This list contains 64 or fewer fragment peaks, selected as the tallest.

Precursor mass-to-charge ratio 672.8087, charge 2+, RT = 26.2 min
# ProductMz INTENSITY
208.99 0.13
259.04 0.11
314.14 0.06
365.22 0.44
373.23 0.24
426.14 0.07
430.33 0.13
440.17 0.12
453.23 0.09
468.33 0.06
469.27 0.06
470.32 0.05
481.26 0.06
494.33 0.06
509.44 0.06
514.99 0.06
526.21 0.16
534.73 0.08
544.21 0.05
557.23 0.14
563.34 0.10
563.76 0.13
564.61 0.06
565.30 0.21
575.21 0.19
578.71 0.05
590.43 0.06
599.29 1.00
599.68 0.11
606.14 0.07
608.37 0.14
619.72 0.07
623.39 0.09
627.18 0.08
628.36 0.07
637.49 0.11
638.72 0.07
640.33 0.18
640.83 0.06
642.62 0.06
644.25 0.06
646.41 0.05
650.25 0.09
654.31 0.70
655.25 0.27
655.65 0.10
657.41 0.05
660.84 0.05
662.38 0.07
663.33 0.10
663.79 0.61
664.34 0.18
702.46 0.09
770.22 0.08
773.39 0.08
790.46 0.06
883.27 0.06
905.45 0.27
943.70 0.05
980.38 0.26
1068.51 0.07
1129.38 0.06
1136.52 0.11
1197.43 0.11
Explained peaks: 440.17 y3 | 770.22 y6 | 883.27 y7 | 980.38 y8 | 1136.52 y9 | 637.49 y10^2 | 208.99 b2 | 365.22 b3 | 575.21 b5 | 662.38 b6 | 790.46 b7 | 905.45 b8 | 453.23 b8^2 | 1068.51 b9 | 534.73 b9^2 | 1197.43 b10 | 599.29 b10^2 | 259.04 y2-18 | 557.23 b5-18 | 644.25 b6-18 | 773.39 b7-17 | 663.79 precursor-18^2
Call: AHRPLSQDYEE
Reliability: confident
Theoretical neutral mass: 1343.6106 Da
Precursor mass error: -5.8 ppm
Matched intensity: 48%
Backbone bonds with an ion: 10 of 10
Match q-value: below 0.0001
From protein: Uncharacterized protein (AB1Y20_002159, A0AB34JAX2)
Protein's organism: Prymnesium parvum

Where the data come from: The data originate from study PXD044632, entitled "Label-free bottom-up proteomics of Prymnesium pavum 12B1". The sample material stems from Prymnesium parvum. enzyme=trypsin. Fragmentation by CID; spectra measured on Orbitrap Fusion. Fragment masses are of low resolution, good to about 0.5 m/z.